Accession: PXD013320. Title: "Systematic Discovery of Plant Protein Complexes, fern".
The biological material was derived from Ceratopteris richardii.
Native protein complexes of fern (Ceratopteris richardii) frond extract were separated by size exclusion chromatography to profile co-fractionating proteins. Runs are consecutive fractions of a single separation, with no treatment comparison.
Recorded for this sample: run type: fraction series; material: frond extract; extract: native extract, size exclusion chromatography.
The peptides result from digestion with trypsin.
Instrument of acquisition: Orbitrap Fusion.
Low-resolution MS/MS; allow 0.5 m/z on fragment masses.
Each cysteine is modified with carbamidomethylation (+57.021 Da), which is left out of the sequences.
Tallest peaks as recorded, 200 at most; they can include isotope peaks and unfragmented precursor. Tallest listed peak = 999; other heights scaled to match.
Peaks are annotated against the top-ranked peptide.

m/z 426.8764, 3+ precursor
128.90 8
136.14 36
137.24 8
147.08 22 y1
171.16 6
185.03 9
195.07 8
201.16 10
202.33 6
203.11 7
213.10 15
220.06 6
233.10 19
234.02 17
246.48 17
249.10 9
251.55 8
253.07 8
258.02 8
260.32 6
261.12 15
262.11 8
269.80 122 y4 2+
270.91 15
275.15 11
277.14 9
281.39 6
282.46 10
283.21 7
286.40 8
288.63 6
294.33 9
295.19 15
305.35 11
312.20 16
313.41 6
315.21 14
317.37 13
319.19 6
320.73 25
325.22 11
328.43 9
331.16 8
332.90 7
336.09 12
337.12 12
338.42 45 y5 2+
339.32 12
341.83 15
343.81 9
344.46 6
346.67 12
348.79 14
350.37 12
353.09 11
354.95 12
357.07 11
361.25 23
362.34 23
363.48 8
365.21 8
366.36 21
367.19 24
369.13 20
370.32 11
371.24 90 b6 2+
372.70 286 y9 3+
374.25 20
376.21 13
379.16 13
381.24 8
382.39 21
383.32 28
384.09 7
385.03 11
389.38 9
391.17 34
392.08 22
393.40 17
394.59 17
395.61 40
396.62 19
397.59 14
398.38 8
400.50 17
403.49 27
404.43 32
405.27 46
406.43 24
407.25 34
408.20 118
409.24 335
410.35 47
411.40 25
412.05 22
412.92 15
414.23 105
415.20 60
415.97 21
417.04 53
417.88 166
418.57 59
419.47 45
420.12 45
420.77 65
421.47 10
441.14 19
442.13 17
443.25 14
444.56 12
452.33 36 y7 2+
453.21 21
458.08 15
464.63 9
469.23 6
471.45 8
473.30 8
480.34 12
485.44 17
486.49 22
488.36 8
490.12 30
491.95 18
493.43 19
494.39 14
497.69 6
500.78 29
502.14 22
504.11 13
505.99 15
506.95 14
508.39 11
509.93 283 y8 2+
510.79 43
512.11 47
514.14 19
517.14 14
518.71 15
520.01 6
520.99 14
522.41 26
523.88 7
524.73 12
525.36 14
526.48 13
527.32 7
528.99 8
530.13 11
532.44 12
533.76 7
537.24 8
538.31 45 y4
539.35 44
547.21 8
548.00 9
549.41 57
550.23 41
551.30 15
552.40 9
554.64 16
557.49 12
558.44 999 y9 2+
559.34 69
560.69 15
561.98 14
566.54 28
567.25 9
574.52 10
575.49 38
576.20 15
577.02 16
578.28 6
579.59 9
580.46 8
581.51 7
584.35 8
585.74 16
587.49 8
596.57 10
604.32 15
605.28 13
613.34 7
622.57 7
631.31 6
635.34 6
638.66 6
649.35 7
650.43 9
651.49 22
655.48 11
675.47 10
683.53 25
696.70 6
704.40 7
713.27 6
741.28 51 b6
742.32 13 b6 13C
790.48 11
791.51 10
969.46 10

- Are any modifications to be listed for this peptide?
  None.

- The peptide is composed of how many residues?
  Number of residues: 10.

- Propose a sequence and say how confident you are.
    YPDIDHPFFK (very high, 99%)